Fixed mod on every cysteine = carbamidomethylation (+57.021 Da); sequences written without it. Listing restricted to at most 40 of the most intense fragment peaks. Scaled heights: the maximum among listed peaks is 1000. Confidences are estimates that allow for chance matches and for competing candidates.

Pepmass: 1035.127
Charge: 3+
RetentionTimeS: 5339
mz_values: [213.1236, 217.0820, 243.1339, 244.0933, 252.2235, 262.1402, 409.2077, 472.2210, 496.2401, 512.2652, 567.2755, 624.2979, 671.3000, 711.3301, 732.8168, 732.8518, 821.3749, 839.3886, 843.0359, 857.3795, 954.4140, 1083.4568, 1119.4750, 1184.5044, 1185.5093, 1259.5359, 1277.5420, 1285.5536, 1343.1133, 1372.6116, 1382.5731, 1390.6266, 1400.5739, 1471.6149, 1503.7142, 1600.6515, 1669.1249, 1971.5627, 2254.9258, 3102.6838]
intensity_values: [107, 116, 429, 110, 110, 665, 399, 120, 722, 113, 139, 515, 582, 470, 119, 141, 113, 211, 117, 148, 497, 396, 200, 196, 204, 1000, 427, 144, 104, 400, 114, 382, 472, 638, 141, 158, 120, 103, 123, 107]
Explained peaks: 262.1402 is y2+ +DK; 409.2077 is y3+ +F; 496.2401 is y4+ +S; 567.2755 is y5+ +A; 624.2979 is y6+ +G; 711.3301 is y7+ +S; 839.3886 is y8+ +Q; 954.4140 is y9+ +D; 1083.4568 is y10+ +E; 1184.5044 is y11+ +T; 1285.5536 is y12+ +T; 1400.5739 is y13+ +D; 1471.6149 is y14+ +A; 1600.6515 is y15+ +E; 671.3000 is b6+; 857.3795 is b7+ +W; 1119.4750 is b9+ +FD; 1277.5420 is b11+ +GT; 1390.6266 is b12+ +I; 1503.7142 is b13+ +I; 821.3749 is y8-H2O+; 1382.5731 is y13-H2O+; 1259.5359 is b11-H2O+; 1372.6116 is b12-H2O+; 217.0820 is DT internal; 243.1339 is IE internal; 244.0933 is DQ internal; 1185.5093 is y11+ 13C
Peptide call: MTVAHMWFDGTIIEADTTEDQSGASFDK
Confidence in the match: near certain
Could also be: none close
Modified residues: none
Elemental formula: C134H199N33O48S2
Calculated monoisotopic mass: 3102.3587 Da
Explained intensity: 88%
Observed mass: 3102.359 Da
Residues the ladder does not order: M1-M6, F8-D9, G10-T11, D27-K28

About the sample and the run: The digesting enzyme was trypsin. Source instrument: Q Exactive.